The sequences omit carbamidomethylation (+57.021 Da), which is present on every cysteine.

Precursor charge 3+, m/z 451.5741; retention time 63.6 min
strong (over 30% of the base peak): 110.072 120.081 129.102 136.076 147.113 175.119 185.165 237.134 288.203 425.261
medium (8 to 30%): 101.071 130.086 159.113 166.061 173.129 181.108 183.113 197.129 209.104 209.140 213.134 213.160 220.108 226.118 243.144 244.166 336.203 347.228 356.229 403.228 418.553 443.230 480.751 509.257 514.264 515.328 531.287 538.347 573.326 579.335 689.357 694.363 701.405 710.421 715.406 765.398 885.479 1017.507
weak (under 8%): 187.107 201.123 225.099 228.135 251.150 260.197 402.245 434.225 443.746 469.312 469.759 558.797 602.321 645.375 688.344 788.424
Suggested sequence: VHVGN(+0.98)GSYLHLR (95%)
Mods: deamidation on N5
Formula: C60H93N19O17
Matched intensity: 39%
Bond coverage: 9 of 11
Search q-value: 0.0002
Protein: Cystatin domain-containing protein (NEMVEDRAFT_v1g188037, A7SC06)
Precursor neutral mass: 1351.700 Da
Fragment annotation: y1 (175.12), y2 (288.20), y3 (425.26), y3^2 (213.13), y4 (538.35), y5 (701.41), y8^2 (480.75), y9 (1017.51), y9^2 (509.26), y10^2 (558.80), y11^3 (418.55), b2 (237.13), b3 (336.20), a2 (209.14), Imm-H (110.07), Imm-Y (136.08)

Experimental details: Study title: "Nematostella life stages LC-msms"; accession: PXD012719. Species sampled: Nematostella vectensis. Enzymatic digestion was performed using trypsin. Tandem mass spectra were obtained on Q Exactive by means of HCD fragmentation.